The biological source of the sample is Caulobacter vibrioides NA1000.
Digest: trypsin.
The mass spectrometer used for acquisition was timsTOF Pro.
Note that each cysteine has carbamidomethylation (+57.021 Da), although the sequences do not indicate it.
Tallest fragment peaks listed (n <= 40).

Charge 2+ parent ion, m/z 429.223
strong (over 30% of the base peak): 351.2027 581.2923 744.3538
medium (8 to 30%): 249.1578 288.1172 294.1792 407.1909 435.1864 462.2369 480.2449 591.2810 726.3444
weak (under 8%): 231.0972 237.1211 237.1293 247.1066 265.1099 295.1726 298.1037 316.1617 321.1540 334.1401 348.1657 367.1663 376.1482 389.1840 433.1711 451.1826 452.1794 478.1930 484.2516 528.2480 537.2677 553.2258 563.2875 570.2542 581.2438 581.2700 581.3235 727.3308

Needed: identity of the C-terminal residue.
Lysine, written K.

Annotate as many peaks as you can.
294.1792 [y2], 351.2027 [y3], 480.2449 [y4], 581.2923 [y5], 744.3538 [y6], 462.2369 [y4-18], 563.2875 [y5-18], 726.3444 [y6-18], 727.3308 [y6-17], 249.1578 [a2], 231.0972 [int. TE], 288.1172 [int. TEG], 334.1401 [int. EGF], 435.1864 [int. TEGF], 451.1826 [int. YTEG]

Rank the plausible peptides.
LYTEGFK
Probability correct: 0.99